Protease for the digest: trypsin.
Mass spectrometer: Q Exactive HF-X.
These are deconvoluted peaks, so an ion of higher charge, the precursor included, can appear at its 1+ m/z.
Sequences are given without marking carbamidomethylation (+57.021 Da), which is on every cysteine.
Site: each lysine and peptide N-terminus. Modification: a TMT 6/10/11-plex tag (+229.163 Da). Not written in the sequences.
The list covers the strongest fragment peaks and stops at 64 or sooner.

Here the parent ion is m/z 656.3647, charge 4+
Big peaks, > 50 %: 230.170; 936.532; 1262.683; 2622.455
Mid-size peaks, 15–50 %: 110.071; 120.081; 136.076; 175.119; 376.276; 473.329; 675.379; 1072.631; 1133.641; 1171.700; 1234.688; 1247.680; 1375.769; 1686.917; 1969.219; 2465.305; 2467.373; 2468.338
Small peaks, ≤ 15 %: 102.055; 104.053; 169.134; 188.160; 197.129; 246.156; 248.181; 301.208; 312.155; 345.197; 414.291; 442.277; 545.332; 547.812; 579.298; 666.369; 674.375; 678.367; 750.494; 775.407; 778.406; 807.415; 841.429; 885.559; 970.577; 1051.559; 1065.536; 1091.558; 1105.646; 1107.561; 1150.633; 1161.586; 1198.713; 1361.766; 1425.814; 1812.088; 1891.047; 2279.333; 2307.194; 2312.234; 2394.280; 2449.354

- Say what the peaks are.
  175.12 = y1 | 936.53 = y5 | 1051.56 = y6 | 1150.63 = y7 | 1247.68 = y8 | 750.49 = b2 | 970.58 = b4 | 1133.64 = b5 | 1262.68 = b6 | 1375.77 = b7 | 1686.92 = b10 | 675.38 = y3-NH3 | 885.56 = a3 | 1105.65 = a5 | 1234.69 = a6 | 2622.46 = p | 312.16 = int(PVD) | 102.06 = imm. E | 104.05 = imm. M | 136.08 = imm. Y | 230.17 = cleaved tag

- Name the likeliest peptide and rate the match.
  YKYGYEIPVDMLCKR (high)